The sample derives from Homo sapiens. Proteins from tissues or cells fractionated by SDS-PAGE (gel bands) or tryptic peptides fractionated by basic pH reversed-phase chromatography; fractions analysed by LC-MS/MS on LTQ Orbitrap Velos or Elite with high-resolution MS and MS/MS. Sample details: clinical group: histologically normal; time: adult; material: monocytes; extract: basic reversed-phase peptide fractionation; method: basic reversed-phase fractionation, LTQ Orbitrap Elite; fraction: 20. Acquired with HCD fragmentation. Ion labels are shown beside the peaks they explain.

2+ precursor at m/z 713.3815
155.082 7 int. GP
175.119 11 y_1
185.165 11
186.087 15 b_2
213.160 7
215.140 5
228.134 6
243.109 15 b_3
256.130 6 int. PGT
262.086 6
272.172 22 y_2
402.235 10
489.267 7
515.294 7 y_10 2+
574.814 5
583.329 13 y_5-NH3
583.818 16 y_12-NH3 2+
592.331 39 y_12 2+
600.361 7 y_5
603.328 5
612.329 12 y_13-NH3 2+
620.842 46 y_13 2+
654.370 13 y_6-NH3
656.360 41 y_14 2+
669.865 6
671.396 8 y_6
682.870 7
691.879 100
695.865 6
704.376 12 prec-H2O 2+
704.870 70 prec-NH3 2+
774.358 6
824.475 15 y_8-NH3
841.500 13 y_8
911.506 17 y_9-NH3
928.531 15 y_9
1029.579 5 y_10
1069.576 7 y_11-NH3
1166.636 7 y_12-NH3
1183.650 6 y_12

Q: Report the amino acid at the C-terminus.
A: R, that is, arginine.

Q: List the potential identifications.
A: [+43.0058]-AAGPGTSGLAATRPR, probability 99%

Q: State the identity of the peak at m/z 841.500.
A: The peak at m/z 841.500 comes from y_8, that is, the last 8 residues (GLAATRPR), charge 1+.